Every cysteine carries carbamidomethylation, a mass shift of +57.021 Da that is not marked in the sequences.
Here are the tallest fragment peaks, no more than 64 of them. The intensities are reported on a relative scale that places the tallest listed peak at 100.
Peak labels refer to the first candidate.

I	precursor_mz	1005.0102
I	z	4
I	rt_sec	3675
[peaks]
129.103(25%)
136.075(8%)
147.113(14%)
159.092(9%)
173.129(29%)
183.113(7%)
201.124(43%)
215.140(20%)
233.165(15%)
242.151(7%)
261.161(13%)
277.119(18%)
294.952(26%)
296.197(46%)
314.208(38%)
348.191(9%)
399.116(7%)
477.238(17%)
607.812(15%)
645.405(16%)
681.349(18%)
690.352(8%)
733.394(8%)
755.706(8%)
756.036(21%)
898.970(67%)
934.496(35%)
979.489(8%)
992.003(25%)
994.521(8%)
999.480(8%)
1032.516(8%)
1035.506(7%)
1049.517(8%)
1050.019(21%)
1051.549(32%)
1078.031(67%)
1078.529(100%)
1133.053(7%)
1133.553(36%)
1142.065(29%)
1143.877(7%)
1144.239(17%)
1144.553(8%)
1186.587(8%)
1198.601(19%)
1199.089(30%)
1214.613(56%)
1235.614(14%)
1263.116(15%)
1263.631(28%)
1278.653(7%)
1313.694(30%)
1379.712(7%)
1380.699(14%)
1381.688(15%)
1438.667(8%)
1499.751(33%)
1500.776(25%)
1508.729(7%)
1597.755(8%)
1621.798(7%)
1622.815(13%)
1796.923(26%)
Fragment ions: 129.10: y1-H2O, 136.08: imm(Y), 147.11: y1, 159.09: imm(W), 173.13: a2, 183.11: b2-H2O, 201.12: b2, 215.14: internal TI, 233.17: internal LF-CO, 242.15: internal IQ, 261.16: internal LF, 277.12: internal FE, 296.20: b3-H2O, 314.21: b3, 348.19: internal SLF, 477.24: internal SLFE, 607.81: y11^2, 645.41: y6, 681.35: b13-H2O^2, 690.35: b13^2, 898.97: y16^2, 934.50: y17^2, 979.49: b9, 992.00: y18^2, 994.52: y9, 1049.52: y19^2, 1051.55: y10, 1078.03: y20^2, 1078.53: y20^2 isotope, 1133.05: y21-H2O^2, 1133.55: y21-NH3^2, 1142.07: y21^2, 1198.60: y22^2, 1214.61: y11, 1263.12: y23^2, 1278.65: b12, 1313.69: y12, 1379.71: b13, 1499.75: y13, 1621.80: b15, 1796.92: y16
Best candidate: ISLFEGANFKGNTIEIQGDDAPSLWVYGFSDRVGSVK
Assignment confidence: 99%
Molecular formula: C182H274N46O57
Explained intensity: 76%
Backbone bonds with an ion: 20 of 36
Residues whose order the peaks leave open: I1-S2, F4-F9, K10-N12, P22-L24, F29-D31, R32-V36

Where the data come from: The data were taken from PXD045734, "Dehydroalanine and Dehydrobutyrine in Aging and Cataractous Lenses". The material is from Homo sapiens. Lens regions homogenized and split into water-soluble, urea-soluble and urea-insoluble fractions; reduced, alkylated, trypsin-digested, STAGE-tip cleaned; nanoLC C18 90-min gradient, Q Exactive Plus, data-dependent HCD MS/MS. Experimental condition: material: lens fiber cells; extract: urea-insoluble fraction; lens region: outer nucleus. The protein sample was treated with trypsin for digestion. Ions fragmented via HCD.